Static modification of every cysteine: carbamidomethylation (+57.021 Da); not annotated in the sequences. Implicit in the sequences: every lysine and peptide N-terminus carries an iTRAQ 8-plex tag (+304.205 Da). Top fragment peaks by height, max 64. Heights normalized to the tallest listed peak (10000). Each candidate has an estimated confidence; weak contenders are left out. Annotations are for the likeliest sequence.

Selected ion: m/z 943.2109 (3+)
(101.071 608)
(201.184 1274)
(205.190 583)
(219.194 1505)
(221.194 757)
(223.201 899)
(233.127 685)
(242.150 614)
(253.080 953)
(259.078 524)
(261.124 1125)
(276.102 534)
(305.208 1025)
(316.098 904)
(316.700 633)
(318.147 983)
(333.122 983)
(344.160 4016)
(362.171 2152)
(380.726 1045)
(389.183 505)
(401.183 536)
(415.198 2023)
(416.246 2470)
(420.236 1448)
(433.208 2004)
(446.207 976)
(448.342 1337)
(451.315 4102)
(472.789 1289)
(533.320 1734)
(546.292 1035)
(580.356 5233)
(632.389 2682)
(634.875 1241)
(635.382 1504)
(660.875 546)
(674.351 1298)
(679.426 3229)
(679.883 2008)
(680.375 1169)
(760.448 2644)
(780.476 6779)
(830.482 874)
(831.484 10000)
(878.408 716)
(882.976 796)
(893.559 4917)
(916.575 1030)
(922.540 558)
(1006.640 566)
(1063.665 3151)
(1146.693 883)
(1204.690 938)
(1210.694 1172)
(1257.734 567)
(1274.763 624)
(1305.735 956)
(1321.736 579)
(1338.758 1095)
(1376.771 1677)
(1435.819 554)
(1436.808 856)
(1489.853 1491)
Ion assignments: 451.315 y1, 580.356 y2, 679.426 y3, 780.476 y4, 893.559 y5, 1006.640 y6, 1063.665 y7, 1210.694 y8, 1338.758 y9, 420.236 b1, 533.320 b2, 632.389 b3, 760.448 b4, 831.484 b5, 1204.690 b8, 1305.735 b9, 1376.771 b10, 1489.853 b11, 1146.693 y8-CH4SO, 1274.763 y9-CH4SO, 1321.736 y9-NH3, 660.875 y9-H2O^2, 233.127 int. PY-CO, 242.150 int. IQ, 261.124 int. PY, 276.102 int. QM[Oxidation], 318.147 int. M[Oxidation]GL, 333.122 int. QM[Oxidation]G, 344.160 int. PYT-H2O, 362.171 int. PYT, 389.183 int. IQM[Oxidation], 433.208 int. PYTA, 446.207 int. IQM[Oxidation]G, 546.292 int. PYTAI, 674.351 int. PYTAIQ, 101.071 Imm-Q
First choice: DLVQAIPYTAIQM[Oxidation]GLLTVEK
Posterior probability: 0.99
PTMs: oxidation on M13; Monoisotopic mass: 2826.6026 Da; Share of listed intensity explained: 71%; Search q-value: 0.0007; Protein: Aconitate hydratase B (PHATRDRAFT_26290, B7FUR4); Position in protein: 661-680; Species: Phaeodactylum tricornutum

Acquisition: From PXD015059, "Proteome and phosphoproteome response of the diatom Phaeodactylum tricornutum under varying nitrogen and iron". Organism of origin: Phaeodactylum tricornutum. Proteins were subjected to digestion with trypsin. Acquisition was done on LTQ Orbitrap Velos.